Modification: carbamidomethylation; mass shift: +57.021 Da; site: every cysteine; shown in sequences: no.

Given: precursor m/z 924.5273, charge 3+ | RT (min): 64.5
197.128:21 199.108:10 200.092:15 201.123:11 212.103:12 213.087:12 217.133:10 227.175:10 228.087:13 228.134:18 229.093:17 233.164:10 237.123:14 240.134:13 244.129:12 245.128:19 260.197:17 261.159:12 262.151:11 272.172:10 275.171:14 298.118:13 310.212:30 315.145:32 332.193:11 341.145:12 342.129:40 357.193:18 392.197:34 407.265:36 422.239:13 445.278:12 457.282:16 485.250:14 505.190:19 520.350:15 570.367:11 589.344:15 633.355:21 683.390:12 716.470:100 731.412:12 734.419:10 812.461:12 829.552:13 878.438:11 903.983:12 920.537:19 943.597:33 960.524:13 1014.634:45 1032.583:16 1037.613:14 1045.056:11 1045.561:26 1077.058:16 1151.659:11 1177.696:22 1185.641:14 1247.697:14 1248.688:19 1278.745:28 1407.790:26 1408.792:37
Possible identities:
#1 GLWQKPTLLNNVETYANIPVIFLK [0.99]
Molecular formula: C132H207N31O34 | Theoretical neutral mass: 2770.5422 Da | Precursor mass error: +6.5 ppm | Intensity explained: 55% | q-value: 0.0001 | Source protein: NADH-quinone oxidoreductase subunit F 2 (nuoF2, L7VN90) | Taxon: Thermoclostridium stercorarium
Peak identities:
- int. PV, 197.128
- int. PT, 199.108
- int. LL, 227.175
- int. LN, 228.134
- int. NN, 229.093
- int. IF-CO, 233.164
- y2, 260.197
- int. IF, 261.159
- y5 2+, 310.212
- int. WQ, 315.145
- b3, 357.193
- y3, 407.265
- int. PVIF, 457.282
- b4, 485.250
- y4, 520.350
- int. PVIFL, 570.367
- b11 2+, 633.355
- y6, 716.470
- y7, 829.552
- y8, 943.597
- y9, 1014.634
- b9, 1037.613
- b10, 1151.659
- y10, 1177.696
- b11-H2O, 1247.697
- y11, 1278.745
- y12, 1407.790
- y12 isotope, 1408.792

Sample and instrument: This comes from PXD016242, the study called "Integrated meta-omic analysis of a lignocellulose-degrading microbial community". Experimental condition: organism: SEM1b microbial consortium (Ruminiclostridium thermocellum, Coprothermobacter proteolyticus, Methanothermobacter thermautotrophicus and others); material: cells from culture; medium: spruce cellulose medium; time: 23 h. Proteolysis was carried out with trypsin. Note that the data were acquired on Q Exactive with HCD fragmentation.